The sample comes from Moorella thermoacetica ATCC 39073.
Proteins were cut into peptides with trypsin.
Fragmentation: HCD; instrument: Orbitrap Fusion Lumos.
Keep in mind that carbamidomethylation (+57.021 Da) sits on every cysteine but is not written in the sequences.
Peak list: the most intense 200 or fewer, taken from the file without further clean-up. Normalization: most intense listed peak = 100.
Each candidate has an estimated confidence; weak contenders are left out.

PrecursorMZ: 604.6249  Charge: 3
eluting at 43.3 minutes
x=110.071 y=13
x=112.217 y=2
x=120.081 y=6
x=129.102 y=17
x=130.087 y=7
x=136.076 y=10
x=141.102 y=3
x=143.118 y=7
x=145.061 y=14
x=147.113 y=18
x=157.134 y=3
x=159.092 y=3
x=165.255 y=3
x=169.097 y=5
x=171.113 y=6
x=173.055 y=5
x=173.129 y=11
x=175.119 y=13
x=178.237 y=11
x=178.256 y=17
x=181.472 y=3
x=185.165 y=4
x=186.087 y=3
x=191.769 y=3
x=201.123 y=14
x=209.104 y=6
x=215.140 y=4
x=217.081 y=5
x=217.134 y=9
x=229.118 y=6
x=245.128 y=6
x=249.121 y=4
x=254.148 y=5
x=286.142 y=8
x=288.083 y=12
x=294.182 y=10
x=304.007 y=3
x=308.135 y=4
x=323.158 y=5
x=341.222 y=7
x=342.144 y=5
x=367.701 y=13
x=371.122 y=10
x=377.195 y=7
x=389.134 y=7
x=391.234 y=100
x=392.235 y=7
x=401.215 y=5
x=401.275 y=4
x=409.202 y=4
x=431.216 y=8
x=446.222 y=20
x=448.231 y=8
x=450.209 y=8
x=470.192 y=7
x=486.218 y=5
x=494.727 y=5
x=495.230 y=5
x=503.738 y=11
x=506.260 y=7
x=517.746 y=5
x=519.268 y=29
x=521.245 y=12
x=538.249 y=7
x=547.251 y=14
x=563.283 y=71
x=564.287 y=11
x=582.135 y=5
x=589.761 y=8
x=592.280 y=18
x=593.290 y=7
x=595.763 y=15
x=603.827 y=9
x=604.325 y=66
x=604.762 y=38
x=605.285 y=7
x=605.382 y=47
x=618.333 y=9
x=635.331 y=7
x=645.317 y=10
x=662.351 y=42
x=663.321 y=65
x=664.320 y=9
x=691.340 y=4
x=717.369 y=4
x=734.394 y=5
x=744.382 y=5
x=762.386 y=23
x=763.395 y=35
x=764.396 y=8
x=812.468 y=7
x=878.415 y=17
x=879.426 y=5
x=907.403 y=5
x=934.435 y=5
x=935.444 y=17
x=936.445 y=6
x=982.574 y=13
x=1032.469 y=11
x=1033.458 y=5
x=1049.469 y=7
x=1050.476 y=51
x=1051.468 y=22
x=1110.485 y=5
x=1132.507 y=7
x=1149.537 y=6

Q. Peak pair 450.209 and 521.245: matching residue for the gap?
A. The gap amounts to 71.036; the matching residue is alanine (A) at residue mass 71.037.

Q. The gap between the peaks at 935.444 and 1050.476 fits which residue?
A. The residue matching the gap of 115.032 is asparagine (N) with deamidation, residue mass 115.027.

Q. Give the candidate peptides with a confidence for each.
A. GSPAHAAAVN(+0.98)GDTVGDPFK - 99%

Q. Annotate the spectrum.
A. 147.113 (y1), 294.182 (y2), 391.234 (y3), 506.260 (y4), 563.283 (y5), 662.351 (y6), 763.395 (y7), 878.415 (y8), 935.444 (y9), 1050.476 (y10), 1149.537 (y11), 145.061 (b2), 450.209 (b5), 521.245 (b6), 592.280 (b7), 663.321 (b8), 762.386 (b9), 934.435 (b11), 1049.469 (b12), 129.102 (y1-H2O), 130.087 (y1-NH3), 1032.469 (y10-H2O), 1033.458 (y10-NH3), 645.317 (b8-H2O), 323.158 (b8-H2O++), 744.382 (b9-H2O), 1132.507 (b13-H2O), 564.287 (a7), 734.394 (a9), 141.102 (PA-CO internal), 143.118 (AV-CO internal), 169.097 (PA internal), 171.113 (AV internal), 173.055 (N(+0.98)G internal), 173.129 (TV-CO internal), 201.123 (TV internal), 209.104 (AH internal), 217.081 (DT internal), 217.134 (PF-CO internal), 245.128 (PF internal), 286.142 (AVN(+0.98) internal), 288.083 (N(+0.98)GD internal), 377.195 (PAHA internal), 448.231 (PAHAA internal), 519.268 (PAHAAA internal), 110.071 (immonium H), 120.081 (immonium F), 392.235 (y3 13C), 664.320 (b8 13C), 764.396 (y7 13C), 879.426 (y8 13C), 936.445 (y9 13C)

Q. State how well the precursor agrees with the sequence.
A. The m/z should be 604.6235 in theory, so the error is +2.4 ppm.

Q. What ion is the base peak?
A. The ion y3 gives the peak at m/z 391.234; it corresponds to the last 3 residues (PFK), charge 1+.

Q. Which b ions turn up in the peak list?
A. b2, b5, b6, b7, b8, b9, b11 and b12.

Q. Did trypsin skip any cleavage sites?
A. There are none.